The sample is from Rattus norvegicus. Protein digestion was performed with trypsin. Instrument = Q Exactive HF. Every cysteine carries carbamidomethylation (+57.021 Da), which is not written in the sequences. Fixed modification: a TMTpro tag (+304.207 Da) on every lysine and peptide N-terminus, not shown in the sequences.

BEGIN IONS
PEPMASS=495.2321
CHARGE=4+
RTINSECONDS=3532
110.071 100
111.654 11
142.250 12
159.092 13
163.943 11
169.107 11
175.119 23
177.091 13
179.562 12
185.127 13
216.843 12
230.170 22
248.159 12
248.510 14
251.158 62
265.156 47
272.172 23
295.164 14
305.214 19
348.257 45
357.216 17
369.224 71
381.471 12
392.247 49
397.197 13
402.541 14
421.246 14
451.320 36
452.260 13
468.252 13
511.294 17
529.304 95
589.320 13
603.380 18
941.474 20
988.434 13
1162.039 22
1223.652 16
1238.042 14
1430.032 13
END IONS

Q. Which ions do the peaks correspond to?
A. 110.071 -> immonium H; 159.092 -> immonium W; 175.119 -> y1+; 185.127 -> internal IA; 265.156 -> b2++; 272.172 -> y2+; 295.164 -> y5-H3PO4++; 305.214 -> tag ion; 357.216 -> b4++; 369.224 -> y3+; 392.247 -> b1+; 421.246 -> b5++; 452.260 -> y4-H3PO4+; 511.294 -> b2-H2O+; 529.304 -> b2+; 589.320 -> y5-H3PO4+

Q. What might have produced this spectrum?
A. SHIAQWS(ph)PHT(ph)PPR
Certainty: 0.99

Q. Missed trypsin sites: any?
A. Missed cleavages: none.

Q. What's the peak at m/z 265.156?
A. m/z 265.156 corresponds to b2++, i.e. the first 2 residues (SH), charge 2+.

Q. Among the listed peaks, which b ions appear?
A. b1, b2, b4 and b5.

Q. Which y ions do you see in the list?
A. y1, y2 and y3.